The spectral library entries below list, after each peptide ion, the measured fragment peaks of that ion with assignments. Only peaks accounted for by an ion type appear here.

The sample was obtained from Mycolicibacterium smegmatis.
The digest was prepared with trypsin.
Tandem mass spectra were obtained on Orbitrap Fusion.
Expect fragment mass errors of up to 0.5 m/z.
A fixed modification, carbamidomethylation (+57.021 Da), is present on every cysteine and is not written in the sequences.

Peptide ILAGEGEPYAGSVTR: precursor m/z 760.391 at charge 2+
(136.2;193) = Imm-Y;
(175.1;208) = y1;
(199.2;602) = a2;
(227.2;270) = b2;
(298.2;80) = b3;
(355.1;81) = b4;
(425.9;133) = y8(2+);
(519.2;110) = y5;
(590.3;114) = y6;
(850.5;999) = y8;
(851.4;252) = y8 iso1;
(1036.5;367) = y10;
(1222.5;277) = y12;
(1293.6;267) = y13;
(1294.6;97) = y13 iso1
How sure: confident, 99%

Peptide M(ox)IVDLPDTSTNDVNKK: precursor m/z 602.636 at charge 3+
(129.1;298) = y1-H2O;
(233.2;905) = a2;
(261.1;296) = b2;
(360.1;182) = b3;
(389.4;193) = y3;
(475.2;207) = b4;
(610.0;999) = y11(2+);
(666.5;371) = y12(2+);
(709.8;151) = b13(2+);
(717.5;272) = y6;
(818.5;297) = y7;
(821.2;362) = y15-H2O(2+) or b15-H2O(2+);
(905.6;187) = y8;
(1006.6;237) = y9;
(1121.6;116) = y10;
(1218.6;188) = y11
How sure: confident, 99%

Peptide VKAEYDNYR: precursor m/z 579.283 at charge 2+
(175.1;268) = y1;
(200.3;38) = a2;
(228.2;187) = b2;
(299.3;56) = b3;
(428.2;35) = b4;
(452.2;288) = y3;
(529.8;286) = y8(2+);
(567.4;59) = y4;
(730.4;192) = y5;
(731.4;60) = y5 iso1;
(859.4;186) = y6;
(860.4;79) = y6 iso1;
(930.5;999) = y7;
(931.5;269) = y7 iso1;
(983.5;39) = b8
How sure: confident, 99%

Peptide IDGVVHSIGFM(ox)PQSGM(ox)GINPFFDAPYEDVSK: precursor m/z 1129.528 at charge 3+
(129.0;388) = y1-H2O;
(147.1;220) = y1;
(217.2;224) = y2-NH3;
(234.1;248) = y2;
(448.3;372) = y4;
(577.4;404) = y5;
(621.4;379) = b6;
(821.5;272) = b8;
(837.4;999) = y7;
(908.4;657) = y8;
(923.8;221) = y16(2+);
(1023.5;469) = y9;
(1024.6;350) = y9 iso1;
(1025.6;508) = b10;
(1026.6;301) = b10 iso1;
(1170.5;431) = y10;
(1172.6;591) = b11;
(1173.5;301) = b11 iso1;
(1414.6;229) = y12
How sure: confident, 99%

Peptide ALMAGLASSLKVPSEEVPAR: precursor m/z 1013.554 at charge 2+
(175.1;468) = y1;
(185.1;325) = b2;
(316.2;235) = b3;
(343.2;225) = y3;
(416.2;171) = a5;
(442.3;336) = y4;
(444.2;236) = b5;
(557.2;162) = b6;
(628.3;168) = b7;
(792.1;135) = y15(2+);
(884.5;999) = y8;
(885.6;625) = y8 iso1;
(983.6;429) = y9;
(984.6;244) = y9 iso1;
(1111.7;303) = y10;
(1142.7;202) = b12;
(1224.8;147) = y11;
(1311.7;221) = y12;
(1312.7;170) = y12 iso1;
(1398.8;303) = y13;
(1399.8;221) = y13 iso1
How sure: confident, 99%

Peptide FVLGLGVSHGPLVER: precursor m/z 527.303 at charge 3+
(157.1;72) = y1-H2O;
(175.1;459) = y1;
(219.2;999) = a2;
(247.1;330) = b2;
(404.2;262) = y7(2+);
(407.9;196) = y12(3+);
(447.7;215) = y8(2+);
(582.5;95) = y11(2+);
(613.4;239) = y5;
(667.5;158) = y13(2+);
(670.4;604) = y6;
(671.4;228) = y6 iso1;
(807.5;164) = y7;
(894.5;384) = y8;
(895.5;185) = y8 iso1;
(1050.6;110) = y10
How sure: confident, 99%